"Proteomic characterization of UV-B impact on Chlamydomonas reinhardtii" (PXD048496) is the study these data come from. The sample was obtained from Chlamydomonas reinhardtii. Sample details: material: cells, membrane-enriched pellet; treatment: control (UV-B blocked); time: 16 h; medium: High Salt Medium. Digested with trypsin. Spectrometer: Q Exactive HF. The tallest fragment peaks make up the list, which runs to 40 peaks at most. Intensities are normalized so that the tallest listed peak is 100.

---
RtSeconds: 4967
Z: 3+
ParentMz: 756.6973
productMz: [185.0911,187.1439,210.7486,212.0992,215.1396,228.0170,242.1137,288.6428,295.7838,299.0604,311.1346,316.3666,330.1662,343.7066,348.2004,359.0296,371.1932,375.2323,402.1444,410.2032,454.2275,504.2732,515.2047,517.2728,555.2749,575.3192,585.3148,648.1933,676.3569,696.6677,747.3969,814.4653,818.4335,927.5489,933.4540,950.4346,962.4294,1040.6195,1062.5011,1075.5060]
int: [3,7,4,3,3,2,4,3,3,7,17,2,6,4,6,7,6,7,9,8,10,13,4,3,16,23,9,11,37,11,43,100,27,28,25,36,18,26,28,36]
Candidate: (fo)-GVGC(cam)VPIHNLMEDAATAEISR (probable, 90%)
Formula: C94H154N28O33S2; Calculated mass: 2267.0675 Da; Matched intensity: 38%; Cleavages seen: 11 of 20; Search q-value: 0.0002; Source protein: Malate synthase (MS1, Q6X898); Position in protein: 441-461; Measured neutral mass: 2267.070 Da; Residues the ladder does not order: G1-V2, V5-M11, I19-R21
Marked peaks:
375.2323: y3
504.2732: y4
575.3192: y5
676.3569: y6
747.3969: y7
818.4335: y8
933.4540: y9
1062.5011: y10
185.0911: b2
242.1137: b3
402.1444: b4
330.1662: y6-NH3++
348.2004: PIH internal